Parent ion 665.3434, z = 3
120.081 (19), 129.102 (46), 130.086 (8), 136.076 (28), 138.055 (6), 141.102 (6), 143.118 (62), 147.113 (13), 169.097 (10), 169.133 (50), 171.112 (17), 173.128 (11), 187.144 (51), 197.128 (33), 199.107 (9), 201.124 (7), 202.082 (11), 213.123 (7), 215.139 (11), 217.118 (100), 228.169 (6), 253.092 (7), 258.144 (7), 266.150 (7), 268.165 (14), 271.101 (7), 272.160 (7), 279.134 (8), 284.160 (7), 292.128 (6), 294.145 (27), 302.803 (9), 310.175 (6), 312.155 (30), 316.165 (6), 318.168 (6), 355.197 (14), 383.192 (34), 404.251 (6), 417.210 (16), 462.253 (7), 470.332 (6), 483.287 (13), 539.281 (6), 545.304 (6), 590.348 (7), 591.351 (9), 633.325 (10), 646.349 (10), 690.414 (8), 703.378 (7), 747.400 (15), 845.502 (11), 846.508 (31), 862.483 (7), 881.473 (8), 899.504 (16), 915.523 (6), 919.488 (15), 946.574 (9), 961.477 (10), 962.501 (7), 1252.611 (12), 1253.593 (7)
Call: GINSSIAVYQDVTGNAKEK [fairly high, 90%]
Molecular formula: C85H140N24O31 | Matched intensity: 24% | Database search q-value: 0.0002 | Protein match: Ketol-acid reductoisomerase, mitochondrial (ALT_1360, A0AAN4T7T9) | Order not fixed by the main ion series: G1-I2, N3-V8, Y9-Q10, D11-V12, G14-A16, K17-E18
Peak annotations:
129.102 → y1-H2O
130.086 → y1-NH3
136.076 → immonium Y
143.118 → a2
147.113 → y1
171.112 → b2
258.144 → y2-H2O
404.251 → y3
646.349 → y6
747.400 → y7
961.477 → y9
1252.611 → y11

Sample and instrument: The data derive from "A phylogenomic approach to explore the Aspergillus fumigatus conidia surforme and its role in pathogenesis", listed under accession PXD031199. The sample: material: conidial surface peptides (trypsin shaving); medium: potato dextrose agar. Digested with trypsin. Measured on Q Exactive HF.